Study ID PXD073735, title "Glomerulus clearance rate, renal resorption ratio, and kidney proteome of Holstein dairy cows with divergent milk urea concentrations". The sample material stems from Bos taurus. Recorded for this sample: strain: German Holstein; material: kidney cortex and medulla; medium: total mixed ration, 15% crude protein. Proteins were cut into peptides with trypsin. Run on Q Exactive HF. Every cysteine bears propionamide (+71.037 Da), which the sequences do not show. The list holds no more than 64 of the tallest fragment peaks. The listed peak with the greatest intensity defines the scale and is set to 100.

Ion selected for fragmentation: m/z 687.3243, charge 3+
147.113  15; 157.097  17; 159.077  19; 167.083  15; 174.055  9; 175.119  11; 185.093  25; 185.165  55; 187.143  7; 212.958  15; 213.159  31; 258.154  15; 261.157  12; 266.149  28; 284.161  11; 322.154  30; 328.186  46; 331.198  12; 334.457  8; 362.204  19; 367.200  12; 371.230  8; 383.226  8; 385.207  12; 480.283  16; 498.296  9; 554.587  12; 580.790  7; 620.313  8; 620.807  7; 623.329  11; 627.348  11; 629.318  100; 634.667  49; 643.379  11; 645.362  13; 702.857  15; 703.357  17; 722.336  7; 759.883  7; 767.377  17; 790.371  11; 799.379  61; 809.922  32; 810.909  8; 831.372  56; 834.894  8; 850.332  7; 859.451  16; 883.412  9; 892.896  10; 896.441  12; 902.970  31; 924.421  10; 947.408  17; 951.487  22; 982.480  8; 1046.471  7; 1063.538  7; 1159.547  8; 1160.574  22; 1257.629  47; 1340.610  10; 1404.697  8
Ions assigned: y15-CH4SO²⁺ at 799.379 | y15²⁺ at 831.372 | a2 at 185.165 | b3 at 328.186 | b2 at 213.159 | y2 at 322.154 | y7 at 947.408 | y2-CH4SO at 258.154 | y5-CH4SO at 623.329 | y1 at 175.119 | y7-CH4SO at 883.412 | y8-CH4SO at 982.480 | y9 at 1159.547 | y8 at 1046.471
Peptide: VLDAPGGGSM[Oxidation]LVMEHLDM[Oxidation]R, 85%
Mass error: -1.3 ppm
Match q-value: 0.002
Species: Bos taurus
Observed mass: 2058.951 Da
Residues the ladder does not order: V1-L2, P5-M10, M13-D17